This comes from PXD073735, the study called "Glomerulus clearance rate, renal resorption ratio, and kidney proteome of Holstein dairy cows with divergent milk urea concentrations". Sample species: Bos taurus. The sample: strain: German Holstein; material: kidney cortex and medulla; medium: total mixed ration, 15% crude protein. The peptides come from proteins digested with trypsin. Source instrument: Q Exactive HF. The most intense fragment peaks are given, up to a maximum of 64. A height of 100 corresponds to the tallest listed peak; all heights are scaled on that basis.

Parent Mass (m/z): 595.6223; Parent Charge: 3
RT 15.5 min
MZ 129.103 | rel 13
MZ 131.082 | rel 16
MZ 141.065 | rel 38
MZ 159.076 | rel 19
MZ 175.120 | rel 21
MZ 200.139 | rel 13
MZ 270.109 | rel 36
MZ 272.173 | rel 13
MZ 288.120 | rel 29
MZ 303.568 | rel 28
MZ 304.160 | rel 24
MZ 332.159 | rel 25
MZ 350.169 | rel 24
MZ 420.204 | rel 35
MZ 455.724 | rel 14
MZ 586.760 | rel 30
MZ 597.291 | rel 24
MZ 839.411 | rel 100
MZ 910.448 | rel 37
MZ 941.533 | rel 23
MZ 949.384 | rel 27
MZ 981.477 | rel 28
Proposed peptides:
  GTEVTSQTAAPASQGSHR, probability 90%
Mods: none
Formula: C71H117N25O29
Error: +0.1 ppm
Bond coverage: 6 of 17
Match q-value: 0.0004
Source protein: Serine/threonine-protein kinase LMTK2 (LMTK2, A0A3Q1MLK5)
Position in protein: 1075-1092
Marked peaks:
MZ 129.103 | rel 13 | annotation ?
MZ 131.082 | rel 16 | annotation a2+
MZ 141.065 | rel 38 | annotation b2-H2O+
MZ 159.076 | rel 19 | annotation b2+
MZ 175.120 | rel 21 | annotation y1+
MZ 200.139 | rel 13 | annotation ?
MZ 270.109 | rel 36 | annotation b3-H2O+
MZ 272.173 | rel 13 | annotation ?
MZ 288.120 | rel 29 | annotation b3+
MZ 303.568 | rel 28 | annotation ?
MZ 304.160 | rel 24 | annotation ?
MZ 332.159 | rel 25 | annotation ?
MZ 350.169 | rel 24 | annotation ?
MZ 420.204 | rel 35 | annotation y8++
MZ 455.724 | rel 14 | annotation y9++
MZ 586.760 | rel 30 | annotation ?
MZ 597.291 | rel 24 | annotation y12-NH3++
MZ 839.411 | rel 100 | annotation y8+
MZ 910.448 | rel 37 | annotation y9+
MZ 941.533 | rel 23 | annotation ?
MZ 949.384 | rel 27 | annotation ?
MZ 981.477 | rel 28 | annotation y10+